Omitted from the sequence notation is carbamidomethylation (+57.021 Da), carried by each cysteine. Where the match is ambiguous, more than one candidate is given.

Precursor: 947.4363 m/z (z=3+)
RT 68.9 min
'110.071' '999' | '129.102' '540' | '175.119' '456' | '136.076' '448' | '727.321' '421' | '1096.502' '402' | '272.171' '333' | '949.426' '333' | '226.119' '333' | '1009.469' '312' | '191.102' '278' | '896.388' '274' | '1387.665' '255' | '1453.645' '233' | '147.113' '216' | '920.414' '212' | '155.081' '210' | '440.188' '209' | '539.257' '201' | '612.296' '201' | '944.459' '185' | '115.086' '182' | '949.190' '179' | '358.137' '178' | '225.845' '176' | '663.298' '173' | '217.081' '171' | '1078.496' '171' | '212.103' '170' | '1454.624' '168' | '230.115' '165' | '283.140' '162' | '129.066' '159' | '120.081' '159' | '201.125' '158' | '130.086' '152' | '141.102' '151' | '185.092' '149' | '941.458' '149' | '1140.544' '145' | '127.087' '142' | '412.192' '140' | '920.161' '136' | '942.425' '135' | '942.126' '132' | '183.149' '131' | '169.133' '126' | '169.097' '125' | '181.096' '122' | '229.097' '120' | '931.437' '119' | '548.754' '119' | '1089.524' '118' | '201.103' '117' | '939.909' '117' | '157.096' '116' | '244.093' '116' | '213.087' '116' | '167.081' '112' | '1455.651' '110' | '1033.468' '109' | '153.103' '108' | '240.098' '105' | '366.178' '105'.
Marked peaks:
y2 191.102
y6 663.298
y13 1387.665
b4 440.188
b5 539.257
b9 896.388
b10 1009.469
b11 1096.502
b11++ 548.754
b14 1453.645
b14++ 727.321
b21++ 1089.524
b11-H2O 1078.496
a4 412.192
int(PQG) 283.140
int(GNGE) 358.137
int(PQGTLD) 612.296
immonium H 110.071
Candidate peptides: {"TSNHVGNGEISPMEPQGTLDITQQDTA": 0.90}
Modifications: none
Precursor error: -2.1 ppm
Explained intensity: 37%
Backbone bonds with an ion: 8 of 26
Protein: AT-rich interactive domain-containing protein 2 (ARID2, Q68CP9)
Species: Homo sapiens
Precursor neutral mass: 2839.287 Da
Cleavage: one end was not made by the enzyme
Order not fixed by the main ion series: T1-H4, G6-E9, P12-E14, P15-I21, T22-D25, T26-A27

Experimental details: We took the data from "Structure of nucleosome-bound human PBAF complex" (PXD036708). The sample comes from Homo sapiens. Experimental condition: strain: Expi293F; material: purified recombinant PBAF complex bound to acetylated nucleosome; treatment: DSS cross-linking with ADP-BeF3. Digestion of the proteins employed trypsin. The instrument in this experiment was Q Exactive; ions were fragmented by HCD.